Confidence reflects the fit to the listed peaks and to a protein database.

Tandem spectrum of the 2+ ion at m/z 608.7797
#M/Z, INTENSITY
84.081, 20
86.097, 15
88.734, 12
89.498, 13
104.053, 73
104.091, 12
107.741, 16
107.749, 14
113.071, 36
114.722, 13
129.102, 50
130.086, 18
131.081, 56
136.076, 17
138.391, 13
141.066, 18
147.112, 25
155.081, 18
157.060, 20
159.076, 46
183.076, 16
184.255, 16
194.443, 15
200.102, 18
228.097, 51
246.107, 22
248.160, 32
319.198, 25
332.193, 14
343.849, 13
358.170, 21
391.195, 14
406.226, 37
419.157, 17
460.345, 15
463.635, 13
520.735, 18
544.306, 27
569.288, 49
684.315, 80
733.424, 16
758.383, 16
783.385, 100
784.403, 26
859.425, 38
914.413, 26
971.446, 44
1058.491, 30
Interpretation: GTSGMVDYSATK [99%]
PTMs: none | Chemical formula: C50H81N13O20S | Theoretical neutral mass: 1215.5442 Da | Share of listed intensity explained: 64% | Source protein: Oxidoreductase (ASPBRDRAFT_176417, A0A1L9UMG6)
Annotation: 84.08 immonium K-NH3; 104.05 immonium M; 129.10 y1-H2O; 130.09 y1-NH3; 131.08 a2; 136.08 immonium Y; 141.07 b2-H2O; 147.11 y1; 159.08 b2; 228.10 b3-H2O; 246.11 b3; 248.16 y2; 319.20 y3; 406.23 y4; 520.74 y10-H2O++; 569.29 y5; 684.32 y6; 783.39 y7; 914.41 y8; 971.45 y9; 1058.49 y10

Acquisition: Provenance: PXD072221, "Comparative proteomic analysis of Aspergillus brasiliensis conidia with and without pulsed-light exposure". The sample derives from Aspergillus brasiliensis CBS 101740. Recorded for this sample: strain: CBS 101740; material: conidia; treatment: pulsed light; dose: 1.24 J/cm2. Protease used: trypsin. MS instrument: Q Exactive HF.